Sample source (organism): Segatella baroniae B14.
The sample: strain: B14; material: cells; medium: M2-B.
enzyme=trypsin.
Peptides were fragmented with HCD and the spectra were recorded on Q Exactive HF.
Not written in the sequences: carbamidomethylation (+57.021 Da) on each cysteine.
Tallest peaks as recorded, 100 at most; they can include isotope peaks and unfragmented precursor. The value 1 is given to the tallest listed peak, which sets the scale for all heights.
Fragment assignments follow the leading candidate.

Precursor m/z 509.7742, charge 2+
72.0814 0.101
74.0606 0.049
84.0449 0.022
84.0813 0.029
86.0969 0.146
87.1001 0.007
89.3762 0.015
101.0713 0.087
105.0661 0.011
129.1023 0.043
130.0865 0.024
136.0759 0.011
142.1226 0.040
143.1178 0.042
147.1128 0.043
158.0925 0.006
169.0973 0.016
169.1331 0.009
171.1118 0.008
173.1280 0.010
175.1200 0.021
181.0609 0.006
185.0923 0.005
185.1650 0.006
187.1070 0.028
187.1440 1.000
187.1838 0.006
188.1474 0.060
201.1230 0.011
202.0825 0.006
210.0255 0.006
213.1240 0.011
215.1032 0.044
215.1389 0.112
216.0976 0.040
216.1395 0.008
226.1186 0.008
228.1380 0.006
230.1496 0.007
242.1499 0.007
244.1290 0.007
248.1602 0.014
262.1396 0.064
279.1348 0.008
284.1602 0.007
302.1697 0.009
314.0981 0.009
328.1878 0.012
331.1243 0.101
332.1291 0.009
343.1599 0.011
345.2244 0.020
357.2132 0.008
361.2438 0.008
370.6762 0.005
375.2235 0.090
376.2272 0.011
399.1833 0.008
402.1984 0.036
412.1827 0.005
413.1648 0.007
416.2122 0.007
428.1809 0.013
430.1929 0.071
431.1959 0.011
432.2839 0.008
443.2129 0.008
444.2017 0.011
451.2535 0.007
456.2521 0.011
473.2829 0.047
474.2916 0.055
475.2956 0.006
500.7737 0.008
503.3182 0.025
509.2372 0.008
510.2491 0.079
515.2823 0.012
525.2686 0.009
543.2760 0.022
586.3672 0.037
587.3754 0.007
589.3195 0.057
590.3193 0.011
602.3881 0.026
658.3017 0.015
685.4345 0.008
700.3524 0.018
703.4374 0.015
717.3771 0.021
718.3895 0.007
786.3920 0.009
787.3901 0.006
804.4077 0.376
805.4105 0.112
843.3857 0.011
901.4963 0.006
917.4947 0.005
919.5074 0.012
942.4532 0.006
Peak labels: immonium V 72.08 | a1 74.06 | immonium Q-NH3 84.04 | immonium K-NH3 84.08 | immonium L/I 86.10 | immonium L/I M+1 87.10 | immonium Q 101.07 | y1-H2O 129.10 | y1-NH3 130.09 | y1 147.11 | internal-IS-CO 173.13 | internal-DV-CO 187.11 | a2 187.14 | a2 M+1 188.15 | internal-IS 201.12 | internal-DV 215.10 | b2 215.14 | internal-SQ 216.10 | y2-H2O 244.13 | y2 262.14 | b3-H2O 284.16 | b3 302.17 | internal-DVL 328.19 | internal-SQD 331.12 | internal-SQD M+1 332.13 | internal-QDV 343.16 | y3-H2O 357.21 | y3 375.22 | y3 M+1 376.23 | internal-SQDV 430.19 | internal-SQDV M+1 431.20 | internal-DVLD 443.21 | y4 474.29 | y4 M+1 475.30 | parent-H2O^2 500.77 | y5 589.32 | y5 M+1 590.32 | y6-NH3 700.35 | y6 717.38 | y7-H2O 786.39 | y7-H2O M+1 787.39 | y7 804.41 | y7 M+1 805.41 | y8 917.49
Shortlist:
1. TISQDVLDK: very high, 99%
Modifications: none; Elemental formula: C43H75N11O17; Monoisotopic mass: 1017.5342 Da; Share of listed intensity explained: 79%; Protein match: Putative lipoprotein (PBR_1095, D8E006); Residues: 441-449; Taxon: Segatella baroniae